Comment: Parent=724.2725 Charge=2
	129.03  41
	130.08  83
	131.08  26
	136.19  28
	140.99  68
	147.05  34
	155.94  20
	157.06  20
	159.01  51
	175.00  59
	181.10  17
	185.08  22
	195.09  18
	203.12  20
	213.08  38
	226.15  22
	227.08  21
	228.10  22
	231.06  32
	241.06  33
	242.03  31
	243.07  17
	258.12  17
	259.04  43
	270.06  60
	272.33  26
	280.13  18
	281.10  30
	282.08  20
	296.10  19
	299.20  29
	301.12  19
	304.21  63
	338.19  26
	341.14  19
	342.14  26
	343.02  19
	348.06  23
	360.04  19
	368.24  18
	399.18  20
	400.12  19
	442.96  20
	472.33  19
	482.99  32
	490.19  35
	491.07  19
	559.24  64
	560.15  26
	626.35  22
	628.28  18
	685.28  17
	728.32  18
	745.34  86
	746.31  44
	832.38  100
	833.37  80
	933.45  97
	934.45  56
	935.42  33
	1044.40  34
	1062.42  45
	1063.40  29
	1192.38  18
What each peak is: 175.00 (y1 +R); 304.21 (y2 +E); 490.19 (y4 +GE); 559.24 (y5-98); 745.34 (y6-98); 832.38 (y7-98); 933.45 (y8-98); 1062.42 (y9-98); 140.99 (b2-18); 270.06 (b3-18); 399.18 (b4-18); 560.15 (y5-98 isotope); 746.31 (y6-98 isotope); 934.45 (y8-98 isotope); 1063.40 (y9-98 isotope)
Match: GTEETSWS(+79.97)GEER
Estimated confidence: probable
Other possibilities: GTEETS(+79.97)WSGEER (outside chance)
The peaks do not settle the modification site.
Monoisotopic mass: 1446.5300 Da
Precursor mass error: +0.3 ppm
Matched intensity: 39%
Protein: Splicing factor, arginine/serine-rich 19 (Scaf1, Q5U4C3)
Protein positions: 905-916
Neutral mass: 1446.530 Da
Order not shown by the fragments: G1-S8, G9-E10

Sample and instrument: This one is from Mus musculus. These spectra were measured on Orbitrap Fusion Lumos. Low-resolution MS/MS; allow 0.5 m/z on fragment masses.